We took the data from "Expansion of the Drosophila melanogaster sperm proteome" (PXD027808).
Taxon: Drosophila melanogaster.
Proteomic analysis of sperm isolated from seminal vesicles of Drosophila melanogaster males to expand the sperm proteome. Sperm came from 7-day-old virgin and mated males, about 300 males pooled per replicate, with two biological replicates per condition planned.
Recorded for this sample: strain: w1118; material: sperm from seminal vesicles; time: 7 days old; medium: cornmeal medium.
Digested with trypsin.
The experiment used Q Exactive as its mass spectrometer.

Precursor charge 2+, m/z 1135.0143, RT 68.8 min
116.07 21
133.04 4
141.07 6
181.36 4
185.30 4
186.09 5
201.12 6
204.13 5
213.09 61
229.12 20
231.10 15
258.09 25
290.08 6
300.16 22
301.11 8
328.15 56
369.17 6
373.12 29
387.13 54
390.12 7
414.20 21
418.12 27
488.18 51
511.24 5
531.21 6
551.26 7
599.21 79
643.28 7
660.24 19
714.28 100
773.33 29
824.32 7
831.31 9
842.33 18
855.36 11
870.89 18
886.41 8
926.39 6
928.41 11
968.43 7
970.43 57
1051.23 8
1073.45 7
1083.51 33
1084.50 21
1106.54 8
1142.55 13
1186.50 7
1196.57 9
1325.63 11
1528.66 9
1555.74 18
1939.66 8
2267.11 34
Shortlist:
1. IDANPC(cam)C(cam)IEILKQPEC(cam)PDP (confident)
Mass error: -3.7 ppm
Intensity explained: 82%
Cleavages seen: 15 of 18
Protein's organism: Drosophila melanogaster
Measured neutral mass: 2268.014 Da
Fragment annotation: 116.07 (y1 +P), 231.10 (y2 +D), 328.15 (y3 +P), 488.18 (y4 +C(cam)), 714.28 (y6 +PE), 842.33 (y7 +Q), 970.43 (y8 +K), 1083.51 (y9 +L), 1325.63 (y11 +EI), 928.41 (y15^2+), 229.12 (b2 +ID), 300.16 (b3 +A), 414.20 (b4 +N), 511.24 (b5 +P), 831.31 (b7 +C(cam)C(cam)), 1073.45 (b9 +IE), 1555.74 (b13), 213.09 (y2-H2O), 599.21 (y5-H2O), 824.32 (y7-H2O), 870.89 (y14-H2O^2+), 926.39 (b8-H2O), 201.12 (a2), 186.09 (internal AN), 258.09 (internal PC(cam)), 290.08 (internal EC(cam)), 301.11 (internal DAN), 373.12 (internal C(cam)PD), 387.13 (internal PEC(cam)), 418.12 (internal PC(cam)C(cam)), 531.21 (internal PC(cam)C(cam)I), 660.24 (internal PC(cam)C(cam)IE), 773.33 (internal PC(cam)C(cam)IEI), 133.04 (Imm-C(cam))